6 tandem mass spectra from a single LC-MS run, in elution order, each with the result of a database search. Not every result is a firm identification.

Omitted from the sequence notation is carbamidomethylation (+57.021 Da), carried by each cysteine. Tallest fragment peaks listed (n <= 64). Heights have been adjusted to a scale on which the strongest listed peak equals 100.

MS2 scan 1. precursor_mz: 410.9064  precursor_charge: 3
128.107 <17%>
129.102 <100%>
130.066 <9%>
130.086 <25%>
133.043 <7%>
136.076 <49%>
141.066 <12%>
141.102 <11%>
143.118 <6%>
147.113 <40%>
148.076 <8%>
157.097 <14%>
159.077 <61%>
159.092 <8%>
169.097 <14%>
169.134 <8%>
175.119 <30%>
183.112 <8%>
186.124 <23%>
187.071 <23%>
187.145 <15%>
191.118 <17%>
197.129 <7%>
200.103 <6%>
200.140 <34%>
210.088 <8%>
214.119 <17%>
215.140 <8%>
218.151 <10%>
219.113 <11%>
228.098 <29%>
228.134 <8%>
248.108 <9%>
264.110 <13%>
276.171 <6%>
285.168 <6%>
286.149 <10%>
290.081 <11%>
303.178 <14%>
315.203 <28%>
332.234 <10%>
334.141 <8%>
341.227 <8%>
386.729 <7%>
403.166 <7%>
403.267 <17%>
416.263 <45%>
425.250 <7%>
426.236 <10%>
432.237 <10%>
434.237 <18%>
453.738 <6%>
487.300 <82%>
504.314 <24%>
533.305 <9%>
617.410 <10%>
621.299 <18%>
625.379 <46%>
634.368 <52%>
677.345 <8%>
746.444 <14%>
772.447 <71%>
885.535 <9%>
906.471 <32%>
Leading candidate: VGSTIFGARPPK isolated at M+1
Est. probability: 0.85
Chemical formula: C56H92N16O15
Cleavages seen: 5 of 11
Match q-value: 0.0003
Source protein: Pyridoxal phosphate homeostasis protein (693086, Q2F662)
Protein's organism: Bombyx mori
Stretches of unproven order: V1-G2, S3-T4, G7-P11
Peak assignments: 129.102 a2+; 772.447 y7+; 625.379 y6+; 147.113 y1+; 130.086 y1-NH3+; 157.097 b2+; 432.237 internal FGAR; 885.535 y8+; 386.729 y7++; 276.171 y5-NH3++; 285.168 internal GAR

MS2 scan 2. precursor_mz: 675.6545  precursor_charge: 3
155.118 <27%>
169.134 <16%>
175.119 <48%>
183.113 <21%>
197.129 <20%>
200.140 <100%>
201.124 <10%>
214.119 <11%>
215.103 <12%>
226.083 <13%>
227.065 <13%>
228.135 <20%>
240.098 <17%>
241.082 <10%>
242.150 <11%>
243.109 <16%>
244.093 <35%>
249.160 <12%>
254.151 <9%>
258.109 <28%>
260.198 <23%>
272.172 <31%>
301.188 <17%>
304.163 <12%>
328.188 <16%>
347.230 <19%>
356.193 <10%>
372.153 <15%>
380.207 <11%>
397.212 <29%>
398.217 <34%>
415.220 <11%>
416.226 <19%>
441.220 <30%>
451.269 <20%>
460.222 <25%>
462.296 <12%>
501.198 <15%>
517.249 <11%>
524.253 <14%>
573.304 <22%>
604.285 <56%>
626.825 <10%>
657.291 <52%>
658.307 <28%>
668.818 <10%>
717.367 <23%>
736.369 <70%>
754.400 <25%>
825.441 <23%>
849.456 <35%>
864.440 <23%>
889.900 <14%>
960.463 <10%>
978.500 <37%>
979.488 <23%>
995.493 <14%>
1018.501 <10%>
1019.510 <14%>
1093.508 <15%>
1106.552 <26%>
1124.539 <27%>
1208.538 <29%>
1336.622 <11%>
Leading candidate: NLQEAMKDNDFIYHER isolated at M+2
Est. probability: 0.99
Chemical formula: C87H131N25O29S
Cleavages seen: 11 of 15
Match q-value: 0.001
Source protein: BRO1 domain-containing protein (A0A8R1WH06)
Protein's organism: Bombyx mori
Stretches of unproven order: N1-L2, E4-M6, N9-D10
Peak assignments: 200.140 a2+; 604.285 y4+; 175.119 y1+; 441.220 y3+; 1208.538 y9+; 460.222 internal EAMK; 864.440 y6+; 717.367 y5+; 228.135 b2+; 1093.508 y8+; 889.900 y14-NH3++; 304.163 y2+; 1336.622 y10+; 668.818 y10++; 356.193 b3+

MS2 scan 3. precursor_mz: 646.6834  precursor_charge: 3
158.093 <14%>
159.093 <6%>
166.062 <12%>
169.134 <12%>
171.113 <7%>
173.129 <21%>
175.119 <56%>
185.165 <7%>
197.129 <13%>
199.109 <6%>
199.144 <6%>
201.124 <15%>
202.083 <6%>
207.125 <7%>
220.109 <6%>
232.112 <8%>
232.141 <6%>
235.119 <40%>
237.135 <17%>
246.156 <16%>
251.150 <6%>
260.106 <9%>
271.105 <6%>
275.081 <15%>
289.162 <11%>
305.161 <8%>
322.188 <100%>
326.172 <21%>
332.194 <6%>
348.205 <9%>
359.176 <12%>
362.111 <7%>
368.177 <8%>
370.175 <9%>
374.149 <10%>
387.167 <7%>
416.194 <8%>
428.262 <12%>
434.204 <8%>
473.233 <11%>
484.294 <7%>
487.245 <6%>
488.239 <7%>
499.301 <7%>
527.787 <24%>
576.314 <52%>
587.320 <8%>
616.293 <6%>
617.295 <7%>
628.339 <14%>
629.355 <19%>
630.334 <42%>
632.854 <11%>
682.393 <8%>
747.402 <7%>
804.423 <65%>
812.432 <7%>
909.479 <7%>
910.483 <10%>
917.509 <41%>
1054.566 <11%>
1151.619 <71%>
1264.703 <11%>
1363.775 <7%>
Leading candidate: LSNCVVLPHIGSATIEAR isolated at M+1
Est. probability: 0.99
Chemical formula: C83H141N25O26S
Cleavages seen: 10 of 17
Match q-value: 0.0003
Source protein: Glyoxylate reductase/hydroxypyruvate reductase (733128, Q1HPN4)
Protein's organism: Bombyx mori
Stretches of unproven order: L1-S2, N3-V5, S12-E16
Peak assignments: 1151.619 y11+; 804.423 y8+; 175.119 y1+; 576.314 y11++; 630.334 b12-H2O++; 917.509 y9+; 235.119 internal PH; 527.787 y10++; 173.129 a2+; 246.156 y2+; 275.081 internal NC; 201.124 b2+; 158.093 y1-NH3+; 359.176 internal CVV; 1054.566 y10+; 632.854 y12++; 1264.703 y12+; 374.149 internal NCV; 260.106 internal CV; 348.205 internal LPH; 682.393 y13++; 232.112 internal CV-CO; 171.113 internal IG; 362.111 internal SNC; 747.402 y7+; 207.125 internal PH-CO; 1363.775 y13+; 202.083 internal SN; 199.144 internal VV; 251.150 internal HI

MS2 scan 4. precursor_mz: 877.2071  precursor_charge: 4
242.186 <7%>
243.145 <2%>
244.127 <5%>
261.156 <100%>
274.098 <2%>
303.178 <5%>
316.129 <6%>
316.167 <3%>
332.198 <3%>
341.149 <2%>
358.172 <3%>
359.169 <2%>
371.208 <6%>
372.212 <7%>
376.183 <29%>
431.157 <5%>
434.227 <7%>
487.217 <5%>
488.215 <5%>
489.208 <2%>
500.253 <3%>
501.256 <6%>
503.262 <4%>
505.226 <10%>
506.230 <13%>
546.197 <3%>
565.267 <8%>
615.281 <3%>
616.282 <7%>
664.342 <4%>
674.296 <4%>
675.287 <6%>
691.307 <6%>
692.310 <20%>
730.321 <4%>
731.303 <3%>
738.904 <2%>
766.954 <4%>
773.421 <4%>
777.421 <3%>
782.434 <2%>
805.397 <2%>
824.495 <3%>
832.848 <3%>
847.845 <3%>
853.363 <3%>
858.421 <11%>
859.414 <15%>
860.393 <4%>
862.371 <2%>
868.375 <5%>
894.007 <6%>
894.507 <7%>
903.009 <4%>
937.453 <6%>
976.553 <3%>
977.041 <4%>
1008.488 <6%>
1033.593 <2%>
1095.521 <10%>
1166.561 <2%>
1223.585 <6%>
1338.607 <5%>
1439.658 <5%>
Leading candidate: LKPAFIKPHGTVTAANASFLTDGASACLVMSEAK isolated at M+2
Est. probability: 0.85
Chemical formula: C155H251N41O47S2
Cleavages seen: 15 of 33
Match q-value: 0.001
Source protein: acetyl-CoA C-acyltransferase (A0A8R2R375)
Protein's organism: Bombyx mori
Stretches of unproven order: L1-K2, P3-A15, N16-S18, S31-K34
Peak assignments: 1095.521 y10+; 565.267 y5+; 242.186 b2+; 894.507 b18-H2O++ isotope; 434.227 y4+; 937.453 y8+; 1008.488 y9+; 1223.585 y12+; 894.007 b18-H2O++; 1439.658 y14+; 1338.607 y13+; 664.342 y6+; 903.009 b18++; 766.954 b15++; 976.553 b19++; 777.421 y7+; 316.167 internal PAF; 332.198 internal AFI; 358.172 internal TAAN; 1166.561 y11+

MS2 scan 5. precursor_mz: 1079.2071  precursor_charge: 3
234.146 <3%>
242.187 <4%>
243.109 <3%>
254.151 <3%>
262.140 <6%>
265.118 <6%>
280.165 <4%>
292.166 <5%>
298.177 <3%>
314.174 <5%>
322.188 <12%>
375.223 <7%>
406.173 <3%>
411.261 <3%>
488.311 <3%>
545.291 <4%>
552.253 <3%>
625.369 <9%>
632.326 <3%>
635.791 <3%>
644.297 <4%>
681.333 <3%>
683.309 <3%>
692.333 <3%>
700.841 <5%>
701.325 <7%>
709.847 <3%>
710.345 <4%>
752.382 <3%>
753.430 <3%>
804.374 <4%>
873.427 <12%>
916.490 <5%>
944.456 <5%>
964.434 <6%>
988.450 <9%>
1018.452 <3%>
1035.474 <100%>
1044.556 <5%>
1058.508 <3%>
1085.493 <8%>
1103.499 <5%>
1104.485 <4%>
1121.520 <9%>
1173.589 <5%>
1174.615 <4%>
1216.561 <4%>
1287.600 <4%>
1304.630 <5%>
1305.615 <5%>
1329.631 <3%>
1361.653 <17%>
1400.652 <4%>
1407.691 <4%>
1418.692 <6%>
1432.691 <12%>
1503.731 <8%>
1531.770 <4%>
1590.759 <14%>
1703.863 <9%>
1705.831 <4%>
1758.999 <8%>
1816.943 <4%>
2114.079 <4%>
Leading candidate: EYKPTDATTNPSLILSAAGMEQYQHILDK isolated at M+1
Est. probability: 0.99
Chemical formula: C142H224N36O48S
Cleavages seen: 18 of 28
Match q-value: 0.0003
Source protein: Transaldolase (Q1HPK3)
Protein's organism: Bombyx mori
Stretches of unproven order: E1-K3, P4-N10, P11-S12, D28-K29
Peak assignments: 1361.653 y11+; 1590.759 y14+; 1432.691 y12+; 625.369 y5+; 1121.520 b10+; 1703.863 y15+; 1503.731 y13+; 701.325 b13-NH3++; 375.223 y3+; 1418.692 b13+; 262.140 y2+; 265.118 a2+; 1103.499 b10-H2O+; 1173.589 y9+; 1044.556 y8+; 700.841 b13-H2O++; 1304.630 y10+; 916.490 y7+; 292.166 internal YK; 1305.615 b12+; 644.297 b12-H2O++; 280.165 internal PSL-H2O; 1287.600 b12-H2O+; 1400.652 b13-H2O+; 2114.079 y19+; 1816.943 y16+; 1531.770 b14+; 1104.485 b10-NH3+; 710.345 b13++ isotope; 1407.691 y26++; 753.430 y6+; 298.177 internal PSL; 488.311 y4+; 552.253 b10-H2O++; 752.382 y13++; 411.261 internal PSLI; 709.847 b13++; 681.333 y11++

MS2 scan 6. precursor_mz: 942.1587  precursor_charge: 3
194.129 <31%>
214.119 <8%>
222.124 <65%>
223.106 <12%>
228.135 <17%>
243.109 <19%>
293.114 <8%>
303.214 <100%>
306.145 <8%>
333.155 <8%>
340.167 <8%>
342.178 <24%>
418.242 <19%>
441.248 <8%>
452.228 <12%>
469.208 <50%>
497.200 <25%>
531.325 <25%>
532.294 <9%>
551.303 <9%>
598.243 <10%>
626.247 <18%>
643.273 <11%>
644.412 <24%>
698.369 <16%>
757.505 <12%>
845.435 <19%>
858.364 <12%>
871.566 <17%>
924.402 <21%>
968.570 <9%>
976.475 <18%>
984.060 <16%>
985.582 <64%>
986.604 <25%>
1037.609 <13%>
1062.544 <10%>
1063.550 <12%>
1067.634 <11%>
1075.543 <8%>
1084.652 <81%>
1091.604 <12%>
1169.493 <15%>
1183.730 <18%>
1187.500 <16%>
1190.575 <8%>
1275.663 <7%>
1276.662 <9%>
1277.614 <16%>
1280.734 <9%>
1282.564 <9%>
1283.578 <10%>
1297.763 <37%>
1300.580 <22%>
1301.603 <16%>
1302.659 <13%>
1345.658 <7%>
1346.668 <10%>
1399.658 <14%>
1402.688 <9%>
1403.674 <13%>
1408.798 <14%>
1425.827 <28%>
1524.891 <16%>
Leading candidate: GPARPTGGAGAVAMLIGPDAPLVFDCGVR isolated at M+2
Est. probability: 0.55
Peak assignments: 845.435 b19++; 1063.550 b13+; 1062.544 y9+; 1346.668 y12+ isotope; 1402.688 y13+; 532.294 b13++; 1345.658 y12+

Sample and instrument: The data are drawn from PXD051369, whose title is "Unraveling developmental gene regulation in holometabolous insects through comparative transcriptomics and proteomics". Sample source (organism): Bombyx mori. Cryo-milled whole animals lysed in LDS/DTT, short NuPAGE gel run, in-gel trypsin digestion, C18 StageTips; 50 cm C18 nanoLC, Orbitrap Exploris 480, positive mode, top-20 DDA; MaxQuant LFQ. Sample conditions: material: whole animal; time: egg, freshly laid (white); stage: egg. The proteins had been digested by trypsin. How were the spectra acquired? On Orbitrap Exploris 480, using HCD.